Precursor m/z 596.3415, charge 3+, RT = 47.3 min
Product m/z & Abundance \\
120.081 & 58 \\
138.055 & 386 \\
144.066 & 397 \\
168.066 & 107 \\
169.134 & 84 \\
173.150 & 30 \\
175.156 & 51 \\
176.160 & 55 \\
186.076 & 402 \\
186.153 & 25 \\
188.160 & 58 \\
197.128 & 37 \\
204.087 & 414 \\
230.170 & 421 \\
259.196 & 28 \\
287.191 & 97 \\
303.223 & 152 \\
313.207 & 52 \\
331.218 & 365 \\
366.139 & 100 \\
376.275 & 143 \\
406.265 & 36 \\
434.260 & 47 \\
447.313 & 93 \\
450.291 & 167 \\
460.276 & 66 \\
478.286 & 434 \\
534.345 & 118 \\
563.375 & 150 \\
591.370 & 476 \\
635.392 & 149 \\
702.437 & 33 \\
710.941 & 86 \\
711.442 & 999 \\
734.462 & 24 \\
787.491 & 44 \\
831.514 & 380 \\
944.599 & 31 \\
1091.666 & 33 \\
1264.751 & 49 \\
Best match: (tmt)-TFIPVTSAK(tmt) and O-linked sugar of composition HexNAc1Hex1 (+365.132 Da), position not fixed by the fragments 0.90
Measured neutral mass: 1786.003 Da
Peak identities: 376.275 y1+; 447.313 y2+; 534.345 y3+; 635.392 y4+; 734.462 y5+; 831.514 y6+; 944.599 y7+; 1091.666 y8+; 331.218 b1+; 478.286 b2+; 591.370 b3+; 787.491 b5+; 460.276 b2-H2O+; 303.223 a1+; 450.291 a2+; 563.375 a3+; 138.055 ox HexNAc fragment; 144.066 ox HexNAc fragment; 168.066 ox HexNAc-2H2O; 186.076 ox HexNAc-H2O; 204.087 ox HexNAc; 366.139 ox HexHexNAc; 711.442 Y0++; 169.134 int(PV-CO); 197.128 int(PV); 120.081 immonium F; 230.170 intact tag

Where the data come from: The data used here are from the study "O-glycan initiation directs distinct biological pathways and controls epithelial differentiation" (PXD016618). organism=Homo sapiens. Experimental condition: run type: fraction series; strain: HaCaT; material: keratinocyte cell line; extract: Jacalin lectin enriched desialylated O-glycopeptides; method: TMT10plex, Orbitrap Fusion, HCD/ETD; mixed conditions: wild type, GALNT1 knockout, GALNT2 knockout, GALNT3 knockout (three clones each); fraction: high pH fraction 7. Peptides were produced with trypsin as the protease.